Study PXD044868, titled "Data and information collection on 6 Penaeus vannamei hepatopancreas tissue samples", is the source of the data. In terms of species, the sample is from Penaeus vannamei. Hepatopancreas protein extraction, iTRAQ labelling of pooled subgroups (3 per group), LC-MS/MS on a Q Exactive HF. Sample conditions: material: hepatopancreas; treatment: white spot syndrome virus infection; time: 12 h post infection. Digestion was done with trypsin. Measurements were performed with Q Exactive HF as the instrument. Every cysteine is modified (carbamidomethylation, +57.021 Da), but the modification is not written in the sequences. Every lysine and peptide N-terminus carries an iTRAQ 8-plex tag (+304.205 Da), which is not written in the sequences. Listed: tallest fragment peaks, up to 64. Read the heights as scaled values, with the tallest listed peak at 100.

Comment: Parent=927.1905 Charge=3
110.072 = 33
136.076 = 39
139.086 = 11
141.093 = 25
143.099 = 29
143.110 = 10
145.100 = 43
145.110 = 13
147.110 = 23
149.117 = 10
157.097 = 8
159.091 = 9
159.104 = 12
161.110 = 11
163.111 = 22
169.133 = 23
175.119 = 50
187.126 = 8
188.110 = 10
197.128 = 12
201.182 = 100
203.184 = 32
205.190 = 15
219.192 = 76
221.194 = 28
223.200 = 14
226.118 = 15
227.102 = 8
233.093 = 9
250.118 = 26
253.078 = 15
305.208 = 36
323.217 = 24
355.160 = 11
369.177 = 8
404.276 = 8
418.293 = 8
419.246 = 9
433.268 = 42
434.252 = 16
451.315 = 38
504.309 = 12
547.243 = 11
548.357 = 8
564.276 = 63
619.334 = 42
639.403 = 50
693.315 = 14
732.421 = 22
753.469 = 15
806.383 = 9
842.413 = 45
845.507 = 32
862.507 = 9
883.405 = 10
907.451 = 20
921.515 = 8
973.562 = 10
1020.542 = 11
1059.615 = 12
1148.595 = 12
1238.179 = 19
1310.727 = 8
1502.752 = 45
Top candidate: QADLLKPQEQLTLEPYER
Confidence: 99%
Chemical formula: C110[13C]14H203N31[15N]2O38 | Monoisotopic mass: 2778.5377 Da | Share of listed intensity explained: 34% | Cleavages seen: 12 of 17 | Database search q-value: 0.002 | Specificity: one end was not made by the enzyme
Assignments:
136.076,Imm-Y
175.119,y1
355.160,PQE internal
433.268,b1
504.309,b2
547.243,y4-NH3
564.276,y4
619.334,b3
639.403,b6(2+)
693.315,y5
732.421,b4
845.507,b5
907.451,y7
921.515,prec-NH3(3+)
1020.542,y8
1148.595,y9
1502.752,y12